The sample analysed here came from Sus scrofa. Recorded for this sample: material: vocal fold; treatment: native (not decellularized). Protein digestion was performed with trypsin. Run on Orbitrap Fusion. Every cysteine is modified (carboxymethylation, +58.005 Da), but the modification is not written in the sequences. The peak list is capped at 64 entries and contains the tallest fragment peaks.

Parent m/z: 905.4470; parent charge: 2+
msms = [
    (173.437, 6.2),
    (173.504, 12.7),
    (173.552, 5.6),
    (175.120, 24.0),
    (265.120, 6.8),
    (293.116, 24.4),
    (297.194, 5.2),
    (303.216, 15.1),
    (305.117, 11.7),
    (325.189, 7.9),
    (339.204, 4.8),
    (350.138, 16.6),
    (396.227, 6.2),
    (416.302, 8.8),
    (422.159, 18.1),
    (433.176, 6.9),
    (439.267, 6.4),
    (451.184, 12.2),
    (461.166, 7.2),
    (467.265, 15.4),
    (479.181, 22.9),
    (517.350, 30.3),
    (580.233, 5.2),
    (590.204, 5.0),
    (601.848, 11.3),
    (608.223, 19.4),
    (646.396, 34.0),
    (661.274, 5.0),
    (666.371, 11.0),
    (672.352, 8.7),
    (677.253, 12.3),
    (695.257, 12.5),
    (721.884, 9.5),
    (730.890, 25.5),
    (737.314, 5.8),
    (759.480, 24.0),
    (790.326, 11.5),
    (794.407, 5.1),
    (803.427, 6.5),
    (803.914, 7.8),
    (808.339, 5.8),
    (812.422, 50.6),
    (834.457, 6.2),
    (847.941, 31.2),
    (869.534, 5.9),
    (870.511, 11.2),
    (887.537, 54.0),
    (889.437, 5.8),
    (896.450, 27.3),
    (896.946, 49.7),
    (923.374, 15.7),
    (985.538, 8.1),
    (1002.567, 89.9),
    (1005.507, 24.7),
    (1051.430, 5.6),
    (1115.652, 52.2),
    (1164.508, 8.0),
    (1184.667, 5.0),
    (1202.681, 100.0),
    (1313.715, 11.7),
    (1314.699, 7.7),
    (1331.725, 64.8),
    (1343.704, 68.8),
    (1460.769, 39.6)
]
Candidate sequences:
  N[Deamidated]AYEESLDQLETLKR 99%
PTMs: deamidation on N1; Theoretical neutral mass: 1808.8792 Da; Precursor mass error: +0.1 ppm; Bond coverage: 14 of 14; Residues whose order the peaks leave open: none
Peak labels: y1 (175.120) | YE-28 internal (265.120) | YE internal (293.116) | y2 (303.216) | b3 (350.138) | y3 (416.302) | YEE internal (422.159) | a4 (451.184) | b4-18 (461.166) | b4 (479.181) | y4 (517.350) | a5 (580.233) | y10^2 (601.848) | b5 (608.223) | y5 (646.396) | y11^2 (666.371) | b6-18 (677.253) | b6 (695.257) | y12-18^2 (721.884) | y12^2 (730.890) | y6 (759.480) | b7-18 (790.326) | y13-17^2 (803.914) | b7 (808.339) | y13^2 (812.422) | y14^2 (847.941) | y7-18 (869.534) | y7-17 (870.511) | y7 (887.537) | precursor-18^2 (896.450) | precursor-17^2 (896.946) | b8 (923.374) | y8-17 (985.538) | y8 (1002.567) | b9 (1051.430) | y9 (1115.652) | b10 (1164.508) | y10-18 (1184.667) | y10 (1202.681) | y11-18 (1313.715) | y11-17 (1314.699) | y11 (1331.725) | y12 (1460.769)